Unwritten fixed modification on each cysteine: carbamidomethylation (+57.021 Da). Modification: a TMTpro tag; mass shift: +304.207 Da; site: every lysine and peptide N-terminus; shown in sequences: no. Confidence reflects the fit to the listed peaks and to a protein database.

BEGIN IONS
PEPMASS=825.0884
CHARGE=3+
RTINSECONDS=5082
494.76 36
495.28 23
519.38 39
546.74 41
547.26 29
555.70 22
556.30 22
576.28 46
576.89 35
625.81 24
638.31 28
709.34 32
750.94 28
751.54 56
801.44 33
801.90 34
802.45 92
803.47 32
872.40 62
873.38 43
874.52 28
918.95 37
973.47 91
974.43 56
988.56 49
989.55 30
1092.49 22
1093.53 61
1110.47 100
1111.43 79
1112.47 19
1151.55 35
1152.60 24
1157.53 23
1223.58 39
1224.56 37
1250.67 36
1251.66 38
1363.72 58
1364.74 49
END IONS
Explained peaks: b2 519.38; y9++ 555.70; b8++ 625.81; y5 638.31; y6 709.34; b10++ 750.94; b11++ 801.90; b5 802.45; b5 M+1 803.47; y7 872.40; y7 M+1 873.38; b13++ 918.95; y8 973.47; y8 M+1 974.43; b6 988.56; b6 M+1 989.55; y9-H2O 1092.49; b16++ 1093.53; y9 1110.47; y9 M+1 1111.43; b7 1151.55; b7 M+1 1152.60; y10 1223.58; y10 M+1 1224.56; b8 1250.67; b9 1363.72; b9 M+1 1364.74
Likeliest peptide: TLPGEWYVIHTYAGYENR
Chance of being right: 0.99
Other contenders: nothing close
Modified residues: only the fixed ones | Precursor error: +1.4 ppm | Backbone bonds with an ion: 11 of 17 | From protein: Transcription termination/antitermination protein NusG (nusG, A0A291QE65) | Location: 101-118

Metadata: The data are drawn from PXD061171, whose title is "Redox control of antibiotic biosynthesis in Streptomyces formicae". Organism(s): Streptomyces formicae. The sample: material: whole-cell biomass; medium: SFM agar; time: 5 days growth. Protein cleavage by trypsin. The peptide ions were fragmented by CID; the mass spectrometer was Orbitrap Eclipse. Fragment tolerance: 0.5 m/z.